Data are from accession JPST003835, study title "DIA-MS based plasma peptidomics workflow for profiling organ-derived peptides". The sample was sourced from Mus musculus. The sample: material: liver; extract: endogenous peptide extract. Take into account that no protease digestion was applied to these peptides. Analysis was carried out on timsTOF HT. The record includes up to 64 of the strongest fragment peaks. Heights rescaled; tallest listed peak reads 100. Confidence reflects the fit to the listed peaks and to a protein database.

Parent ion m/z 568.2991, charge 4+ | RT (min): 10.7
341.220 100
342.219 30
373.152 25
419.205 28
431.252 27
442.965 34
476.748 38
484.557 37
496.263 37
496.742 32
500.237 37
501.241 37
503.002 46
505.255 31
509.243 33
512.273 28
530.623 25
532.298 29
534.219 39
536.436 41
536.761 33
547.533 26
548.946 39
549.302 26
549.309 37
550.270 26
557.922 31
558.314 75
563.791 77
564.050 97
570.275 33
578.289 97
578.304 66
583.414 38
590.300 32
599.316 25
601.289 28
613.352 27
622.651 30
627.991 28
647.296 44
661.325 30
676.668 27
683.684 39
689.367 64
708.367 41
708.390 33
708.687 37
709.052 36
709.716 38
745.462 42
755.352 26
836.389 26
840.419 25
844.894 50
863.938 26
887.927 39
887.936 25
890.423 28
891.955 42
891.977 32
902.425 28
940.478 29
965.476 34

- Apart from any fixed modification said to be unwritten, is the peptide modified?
  Negative.

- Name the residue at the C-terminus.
  K, that is, lysine.

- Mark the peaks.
  341.220: y3
745.462: y6
558.314: y10++
689.367: y18+++
708.367: y19+++
590.300: b5
890.423: b8
578.289: b10++
509.243: b14+++
844.894: b15++
601.289: b16+++
965.476: b17++
708.687: b19+++
549.302: y10-H2O++
613.352: y11-H2O++
836.389: b15-NH3++
563.791: parent-H2O++++
564.050: parent-NH3++++
534.219: int(PGTDY)

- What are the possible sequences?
  FGTQREGNHKPGTDYLKPPK - 99%

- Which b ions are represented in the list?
  b5, b8, b10, b14, b15, b16, b17 and b19.

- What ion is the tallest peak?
  The peak at m/z 341.220 is the ion y3, which here means the last 3 residues (PPK), charge 1+.

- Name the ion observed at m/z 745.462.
  The annotation at m/z 745.462 is y6, which stands for the last 6 residues (YLKPPK), charge 1+.

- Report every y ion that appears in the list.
  y3, y6, y10, y18 and y19.